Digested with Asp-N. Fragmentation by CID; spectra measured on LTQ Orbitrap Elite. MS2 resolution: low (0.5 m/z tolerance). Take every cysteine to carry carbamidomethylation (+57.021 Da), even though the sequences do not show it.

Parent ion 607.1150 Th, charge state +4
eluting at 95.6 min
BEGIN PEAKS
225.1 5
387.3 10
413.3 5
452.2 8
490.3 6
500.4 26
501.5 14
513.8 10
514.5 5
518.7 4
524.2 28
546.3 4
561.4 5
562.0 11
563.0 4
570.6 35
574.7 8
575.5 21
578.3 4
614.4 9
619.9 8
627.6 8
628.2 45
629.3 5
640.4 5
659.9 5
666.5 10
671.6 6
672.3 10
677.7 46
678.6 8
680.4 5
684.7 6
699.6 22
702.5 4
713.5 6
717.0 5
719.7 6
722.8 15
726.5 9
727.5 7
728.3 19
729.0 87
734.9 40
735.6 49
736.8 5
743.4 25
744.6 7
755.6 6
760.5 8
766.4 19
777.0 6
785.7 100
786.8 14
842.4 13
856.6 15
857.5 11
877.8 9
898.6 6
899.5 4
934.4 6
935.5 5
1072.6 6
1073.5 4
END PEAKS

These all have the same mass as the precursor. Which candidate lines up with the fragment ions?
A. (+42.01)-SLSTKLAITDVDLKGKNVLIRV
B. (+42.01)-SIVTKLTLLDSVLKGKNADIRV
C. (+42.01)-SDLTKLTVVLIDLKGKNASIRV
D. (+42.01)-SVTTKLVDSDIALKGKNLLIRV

A, (+42.01)-SLSTKLAITDVDLKGKNVLIRV.

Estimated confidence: 0.99
Interpreted peaks:
225.1 b2-H2O
387.3 y3
500.4 y4
513.8 y9(2+)
524.2 y14(3+)
562.0 y15(3+)
570.6 y10(2+)
628.2 y11(2+)
672.3 b6
677.7 y12(2+)
699.6 y19(3+)
713.5 y6
734.9 y13(2+)
743.4 b7
766.4 y21(3+)
785.7 y14(2+)
842.4 y15(2+)
856.6 b8
857.5 b8 13C
877.8 y16(2+)
898.6 y8
899.5 y8 13C
934.4 y17(2+)
1072.6 b10
1073.5 b10 13C